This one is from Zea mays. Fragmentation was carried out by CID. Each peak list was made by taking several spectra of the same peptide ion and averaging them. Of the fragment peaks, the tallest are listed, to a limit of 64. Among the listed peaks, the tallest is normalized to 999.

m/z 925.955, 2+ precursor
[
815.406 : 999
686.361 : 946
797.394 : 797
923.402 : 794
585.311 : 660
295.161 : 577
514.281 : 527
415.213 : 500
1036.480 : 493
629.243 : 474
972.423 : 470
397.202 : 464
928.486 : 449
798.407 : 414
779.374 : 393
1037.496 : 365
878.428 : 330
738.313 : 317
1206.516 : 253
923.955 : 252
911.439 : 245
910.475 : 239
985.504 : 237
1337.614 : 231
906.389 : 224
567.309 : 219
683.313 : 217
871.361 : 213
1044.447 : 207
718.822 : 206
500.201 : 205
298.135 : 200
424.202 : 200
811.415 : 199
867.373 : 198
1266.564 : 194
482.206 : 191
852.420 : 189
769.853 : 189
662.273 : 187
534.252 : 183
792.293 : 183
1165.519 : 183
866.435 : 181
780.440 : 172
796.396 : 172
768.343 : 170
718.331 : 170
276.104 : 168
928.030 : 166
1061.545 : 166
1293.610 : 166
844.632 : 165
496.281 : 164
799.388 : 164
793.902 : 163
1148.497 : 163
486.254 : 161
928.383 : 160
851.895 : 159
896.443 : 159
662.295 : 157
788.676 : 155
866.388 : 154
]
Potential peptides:
1) DLSVVATEIGQEGQEYL (very strong, 99%)
Elemental formula: C80H127N19O31
Calculated mass: 1849.8945 Da
Residues the ladder does not order: D1-V4, E12-Q14, Y16-L17
Ions assigned:
815.406  b8
686.361  b7
797.394  b8-H2O
923.402  y8
585.311  b6
295.161  y2
514.281  b5
415.213  b4
1036.480  y9
397.202  b4-H2O
928.486  b9
798.407  b8-H2O isotope
1037.496  y9 isotope
738.313  y6
910.475  b9-H2O
985.504  b10
1337.614  y12
567.309  b6-H2O
298.135  b3-H2O
424.202  y3
1266.564  y11
534.252  y4-H2O
1165.519  y10
1148.497  y10-NH3
866.388  y7